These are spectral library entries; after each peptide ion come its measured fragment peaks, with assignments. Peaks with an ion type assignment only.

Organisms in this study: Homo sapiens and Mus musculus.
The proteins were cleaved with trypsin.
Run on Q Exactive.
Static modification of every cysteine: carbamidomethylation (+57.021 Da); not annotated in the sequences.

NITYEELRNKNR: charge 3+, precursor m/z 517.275
mz: 112.0867, int: 1 <imm R-NH3>
mz: 136.0753, int: 4 <imm Y>
mz: 175.1186, int: 6 <y1>
mz: 187.1440, int: 3 <int IT-CO>
mz: 200.1389, int: 44 <a2>
mz: 215.1383, int: 2 <int IT>
mz: 228.1341, int: 6 <b2>
mz: 237.1228, int: 5 <int TY-CO>
mz: 265.1178, int: 2 <int TY>
mz: 329.1807, int: 1 <b3>
mz: 400.7455, int: 8 <y6++>
mz: 465.2668, int: 6 <y7++>
mz: 520.7816, int: 1 <y8-H2O++>
mz: 521.2751, int: 2 <y8-NH3++>
mz: 529.7890, int: 8 <y8++>
mz: 531.2991, int: 2 <y4>
mz: 602.3132, int: 1 <y9-H2O++>
mz: 602.8043, int: 2 <y9-NH3++>
mz: 611.3194, int: 22 <y9++>
mz: 652.8368, int: 3 <y10-H2O++>
mz: 653.3310, int: 12 <y10-NH3++>
mz: 661.8431, int: 100 <y10++>
mz: 718.3864, int: 3 <y11++>
mz: 1041.5443, int: 1 <y8-NH3>
Match probability: 99%